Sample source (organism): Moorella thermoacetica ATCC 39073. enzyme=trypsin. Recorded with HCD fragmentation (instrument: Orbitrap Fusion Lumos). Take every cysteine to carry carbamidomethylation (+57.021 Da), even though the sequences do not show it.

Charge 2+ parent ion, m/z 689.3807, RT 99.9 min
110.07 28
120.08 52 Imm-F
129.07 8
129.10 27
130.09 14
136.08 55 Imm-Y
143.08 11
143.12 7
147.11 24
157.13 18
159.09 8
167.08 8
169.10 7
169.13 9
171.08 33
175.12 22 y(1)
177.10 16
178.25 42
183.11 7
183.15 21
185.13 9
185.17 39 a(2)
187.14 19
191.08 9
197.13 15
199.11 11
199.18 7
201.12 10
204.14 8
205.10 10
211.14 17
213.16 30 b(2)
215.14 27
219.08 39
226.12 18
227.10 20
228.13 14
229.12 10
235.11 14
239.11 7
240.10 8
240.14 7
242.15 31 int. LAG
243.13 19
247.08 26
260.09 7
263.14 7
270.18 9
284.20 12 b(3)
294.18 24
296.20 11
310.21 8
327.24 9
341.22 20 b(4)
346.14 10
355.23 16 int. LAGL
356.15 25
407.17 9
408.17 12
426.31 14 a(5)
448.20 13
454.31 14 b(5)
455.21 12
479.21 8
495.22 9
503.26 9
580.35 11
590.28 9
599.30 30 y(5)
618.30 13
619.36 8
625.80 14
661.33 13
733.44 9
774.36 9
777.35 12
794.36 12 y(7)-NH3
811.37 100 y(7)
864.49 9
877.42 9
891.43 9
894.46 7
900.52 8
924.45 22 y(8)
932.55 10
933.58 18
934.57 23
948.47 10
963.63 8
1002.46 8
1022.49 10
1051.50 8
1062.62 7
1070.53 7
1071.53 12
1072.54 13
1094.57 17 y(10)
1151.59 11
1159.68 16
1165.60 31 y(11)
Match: VLAGLIPDFYGGR
Certainty: secure, 99%
Other contenders: n/a
Formula: C65H100N16O17 | Monoisotopic mass: 1376.7452 Da | Error: +1.2 ppm